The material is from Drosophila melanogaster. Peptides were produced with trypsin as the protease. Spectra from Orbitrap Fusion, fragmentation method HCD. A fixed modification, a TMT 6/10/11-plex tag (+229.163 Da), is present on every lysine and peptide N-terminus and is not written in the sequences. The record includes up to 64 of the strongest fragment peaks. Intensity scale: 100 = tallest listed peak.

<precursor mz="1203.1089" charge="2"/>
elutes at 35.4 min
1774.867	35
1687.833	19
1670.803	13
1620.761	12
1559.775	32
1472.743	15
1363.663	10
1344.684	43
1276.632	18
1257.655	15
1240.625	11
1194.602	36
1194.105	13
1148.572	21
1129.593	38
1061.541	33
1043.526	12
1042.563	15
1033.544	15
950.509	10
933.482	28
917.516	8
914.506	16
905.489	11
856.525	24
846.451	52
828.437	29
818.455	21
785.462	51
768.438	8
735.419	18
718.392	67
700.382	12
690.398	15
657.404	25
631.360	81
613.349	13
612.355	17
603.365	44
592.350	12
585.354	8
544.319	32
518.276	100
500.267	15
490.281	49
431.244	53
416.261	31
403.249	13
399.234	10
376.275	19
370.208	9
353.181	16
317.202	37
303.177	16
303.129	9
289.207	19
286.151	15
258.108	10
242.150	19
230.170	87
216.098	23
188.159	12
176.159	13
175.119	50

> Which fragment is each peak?
175.119 y1+ +R; 303.177 y2+ +Q; 416.261 y3+ +L; 544.319 y4+ +Q; 657.404 y5+ +L; 785.462 y6+ +Q; 914.506 y7+ +E; 1042.563 y8+ +Q; 1129.593 y9+ +S; 1257.655 y10+ +Q; 1344.684 y11+ +S; 1472.743 y12+ +Q; 1559.775 y13+ +S; 1687.833 y14+ +Q; 1774.867 y15+ +S; 317.202 b1+ +S; 431.244 b2+ +N; 518.276 b3+ +S; 631.360 b4+ +L; 718.392 b5+ +S; 846.451 b6+ +Q; 933.482 b7+ +S; 1061.541 b8+ +Q; 1148.572 b9+ +S; 1276.632 b10+ +Q; 1363.663 b11+ +S; 1620.761 b13+ +QE; 286.151 y2-NH3+; 399.234 y3-NH3+; 768.438 y6-NH3+; 1240.625 y10-NH3+; 1670.803 y14-NH3+; 500.267 b3-H2O+; 613.349 b4-H2O+; 700.382 b5-H2O+; 828.437 b6-H2O+; 1043.526 b8-H2O+; 289.207 a1+; 403.249 a2+; 490.281 a3+; 603.365 a4+; 690.398 a5+; 818.455 a6+; 905.489 a7+; 1033.544 a8+; 1194.105 p-H2O++; 1194.602 p-NH3++; 216.098 int. SQ; 242.150 int. QL; 258.108 int. QE; 303.129 int. SQS; 370.208 int. QLQ; 230.170 whole tag

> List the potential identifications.
#1 SNSLSQSQSQSQEQLQLQR | 99%

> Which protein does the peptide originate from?
Accessory gland protein Acp36DE (Acp36DE, Q9V3R1), residues 529 to 547.